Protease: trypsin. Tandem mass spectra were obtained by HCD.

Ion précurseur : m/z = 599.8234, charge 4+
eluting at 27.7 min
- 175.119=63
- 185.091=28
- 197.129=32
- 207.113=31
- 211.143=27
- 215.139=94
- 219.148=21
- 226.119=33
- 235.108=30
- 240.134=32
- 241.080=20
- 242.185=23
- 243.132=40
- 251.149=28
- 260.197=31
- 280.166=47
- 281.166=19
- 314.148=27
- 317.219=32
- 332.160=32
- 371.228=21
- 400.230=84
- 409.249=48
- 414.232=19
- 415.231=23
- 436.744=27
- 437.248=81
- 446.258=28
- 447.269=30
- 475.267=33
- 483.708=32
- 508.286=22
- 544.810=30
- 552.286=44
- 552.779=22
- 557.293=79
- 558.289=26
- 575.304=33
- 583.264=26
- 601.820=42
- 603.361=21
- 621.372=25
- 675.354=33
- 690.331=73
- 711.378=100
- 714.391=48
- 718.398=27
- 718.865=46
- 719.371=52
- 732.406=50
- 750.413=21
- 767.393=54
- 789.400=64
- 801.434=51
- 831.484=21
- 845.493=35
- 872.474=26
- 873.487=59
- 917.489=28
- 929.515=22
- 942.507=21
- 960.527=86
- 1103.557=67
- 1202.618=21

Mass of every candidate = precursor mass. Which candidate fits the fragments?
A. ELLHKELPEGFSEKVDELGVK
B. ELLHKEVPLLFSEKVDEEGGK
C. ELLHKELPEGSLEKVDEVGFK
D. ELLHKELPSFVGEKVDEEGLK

Answer: D

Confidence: very strong, 99%
Fragment ions: 260.20 -> y(2) | 317.22 -> y(3) | 446.26 -> y(4) | 575.30 -> y(5) | 690.33 -> y(6) | 789.40 -> y(7) | 917.49 -> y(8) | 1103.56 -> y(10) | 552.29 -> y(10)^2 | 1202.62 -> y(11) | 601.82 -> y(11)^2 | 675.35 -> y(12)^2 | 718.87 -> y(13)^2 | 767.39 -> y(14)^2 | 243.13 -> b(2) | 621.37 -> b(5) | 750.41 -> b(6) | 242.19 -> y(2)-18 | 557.29 -> y(5)-18 | 475.27 -> b(4)-18 | 603.36 -> b(5)-18 | 732.41 -> b(6)-18 | 845.49 -> b(7)-18 | 215.14 -> a(2) | 314.15 -> internal PSF-18 | 332.16 -> internal PSF | 371.23 -> internal KEL | 414.23 -> internal VGEK | 508.29 -> internal LHKE | 719.37 -> y(13)^2+i